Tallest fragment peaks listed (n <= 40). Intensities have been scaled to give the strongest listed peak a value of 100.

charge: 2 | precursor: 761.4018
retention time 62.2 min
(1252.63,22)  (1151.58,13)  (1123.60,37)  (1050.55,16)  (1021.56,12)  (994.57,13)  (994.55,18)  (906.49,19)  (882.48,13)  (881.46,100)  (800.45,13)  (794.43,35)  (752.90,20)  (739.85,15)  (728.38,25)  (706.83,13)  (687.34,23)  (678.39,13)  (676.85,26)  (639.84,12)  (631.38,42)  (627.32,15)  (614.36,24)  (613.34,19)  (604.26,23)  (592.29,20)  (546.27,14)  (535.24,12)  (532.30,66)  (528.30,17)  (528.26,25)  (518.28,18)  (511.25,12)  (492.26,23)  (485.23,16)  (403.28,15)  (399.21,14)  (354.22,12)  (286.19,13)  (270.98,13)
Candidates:
1. GLVEELSYVNSALK [almost certain]
Mods: none; Elemental formula: C68H112N16O23; Theoretical neutral mass: 1520.8086 Da; Precursor error: -12.9 ppm; Share of listed intensity explained: 45%; Backbone bonds with an ion: 7 of 13; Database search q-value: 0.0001
Peak identities: 881.46 y8+; 532.30 y5+; 631.38 y6+; 1123.60 y10+; 794.43 y7+; 528.26 b5+; 728.38 b7+; 1252.63 y11+; 752.90 precursor-NH3++; 994.55 y9+

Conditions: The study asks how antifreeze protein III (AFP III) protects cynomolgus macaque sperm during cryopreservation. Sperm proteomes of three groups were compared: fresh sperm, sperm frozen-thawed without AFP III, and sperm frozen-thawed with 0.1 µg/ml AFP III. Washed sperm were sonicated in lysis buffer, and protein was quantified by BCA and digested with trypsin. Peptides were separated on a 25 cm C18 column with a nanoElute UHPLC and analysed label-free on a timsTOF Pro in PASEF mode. Experimental condition: organism: Macaca fascicularis; material: sperm. The digest was prepared with trypsin. Recorded on timsTOF Pro.